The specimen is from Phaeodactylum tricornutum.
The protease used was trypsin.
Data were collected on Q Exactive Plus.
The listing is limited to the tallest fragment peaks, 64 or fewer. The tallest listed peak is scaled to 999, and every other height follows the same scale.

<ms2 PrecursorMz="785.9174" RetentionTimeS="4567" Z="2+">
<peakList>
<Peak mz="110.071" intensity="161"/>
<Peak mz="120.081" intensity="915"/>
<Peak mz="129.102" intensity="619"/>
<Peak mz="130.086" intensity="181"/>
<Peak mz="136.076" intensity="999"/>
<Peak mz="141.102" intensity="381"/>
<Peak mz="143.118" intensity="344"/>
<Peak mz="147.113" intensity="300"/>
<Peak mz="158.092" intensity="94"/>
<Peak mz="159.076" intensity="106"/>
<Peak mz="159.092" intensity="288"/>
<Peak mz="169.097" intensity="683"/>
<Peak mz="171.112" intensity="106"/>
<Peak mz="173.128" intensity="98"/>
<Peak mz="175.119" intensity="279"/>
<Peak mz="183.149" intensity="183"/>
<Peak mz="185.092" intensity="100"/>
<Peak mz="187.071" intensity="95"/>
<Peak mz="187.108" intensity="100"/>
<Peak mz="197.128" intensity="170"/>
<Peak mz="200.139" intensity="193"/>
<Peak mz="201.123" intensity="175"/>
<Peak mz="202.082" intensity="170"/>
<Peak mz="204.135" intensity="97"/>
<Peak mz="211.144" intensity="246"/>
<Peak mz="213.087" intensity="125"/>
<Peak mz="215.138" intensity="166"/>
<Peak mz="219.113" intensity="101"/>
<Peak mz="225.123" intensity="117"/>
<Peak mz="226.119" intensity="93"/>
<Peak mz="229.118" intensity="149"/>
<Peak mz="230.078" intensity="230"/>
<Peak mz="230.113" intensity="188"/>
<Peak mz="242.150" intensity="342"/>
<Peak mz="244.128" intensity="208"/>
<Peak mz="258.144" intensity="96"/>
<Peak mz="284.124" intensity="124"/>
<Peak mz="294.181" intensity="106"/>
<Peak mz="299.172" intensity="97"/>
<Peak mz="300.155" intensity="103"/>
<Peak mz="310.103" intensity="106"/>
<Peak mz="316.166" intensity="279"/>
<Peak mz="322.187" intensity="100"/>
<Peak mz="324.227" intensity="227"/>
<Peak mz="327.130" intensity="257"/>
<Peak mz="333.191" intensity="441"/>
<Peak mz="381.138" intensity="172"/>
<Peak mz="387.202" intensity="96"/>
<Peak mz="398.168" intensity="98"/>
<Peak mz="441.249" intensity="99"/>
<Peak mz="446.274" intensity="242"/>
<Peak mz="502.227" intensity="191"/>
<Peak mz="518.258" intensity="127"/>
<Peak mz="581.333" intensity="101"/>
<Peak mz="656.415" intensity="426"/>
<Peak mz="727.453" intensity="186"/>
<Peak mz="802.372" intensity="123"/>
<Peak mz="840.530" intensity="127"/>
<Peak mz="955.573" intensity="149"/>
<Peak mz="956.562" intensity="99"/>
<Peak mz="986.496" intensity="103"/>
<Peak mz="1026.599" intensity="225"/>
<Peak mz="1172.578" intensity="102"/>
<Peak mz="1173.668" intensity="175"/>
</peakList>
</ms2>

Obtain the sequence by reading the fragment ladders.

The precursor ion (m/z 785.9174, charge 2+) has a neutral mass of 1569.820 Da.

y ladder as read from the C-terminus, with water plus a proton (19.018) as the base:
y1 147.113: +128.095 = K
y2 333.191: +186.078 = W
y3 446.274: +113.083 = L/I
y5 656.415: +210.141 = a gap, perhaps L/I + P
y6 727.453: +71.038 = A
y7 840.530: +113.077 = L/I
y8 955.573: +115.043 = D
y9 1026.599: +71.026 = A
y10 1173.668: +147.069 = F
What is left from the last y ion to MH+: 397.16 = unidentified residues

The b series is read from the N-terminus and starts from a proton (1.007):
b2 230.078: +229.071 = a gap, perhaps D + N
b3 327.130: +97.052 = P
b4 398.168: +71.038 = A

So far the sequence reads <229.071>PAFADLA<210.141>LWK, with masses in place of the unread parts. I and L are not distinguished.

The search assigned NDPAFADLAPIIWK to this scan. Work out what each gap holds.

The gap of 229.071 is ND, calculated 229.070.
The gap of 210.141 is PI, calculated 210.137.
Calculated mass 1569.819 Da; observed 1569.820 Da.

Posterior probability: 99%
Peak annotations: 120.081 is imm. F; 129.102 is y1-H2O; 333.191 is y2; 656.415 is y5; 147.113 is y1; 159.092 is imm. W; 316.166 is y2-NH3; 327.130 is b3; 446.274 is y3; 230.078 is b2; 324.227 is int. PII; 1026.599 is y9; 502.227 is int. PAFAD; 727.453 is y6; 130.086 is y1-NH3; 1173.668 is y10; 381.138 is b4-NH3; 202.082 is a2; 955.573 is y8; 840.530 is y7; 284.124 is int. DPA; 310.103 is b3-NH3; 300.155 is int. ADL; 398.168 is b4; 387.202 is int. PAFA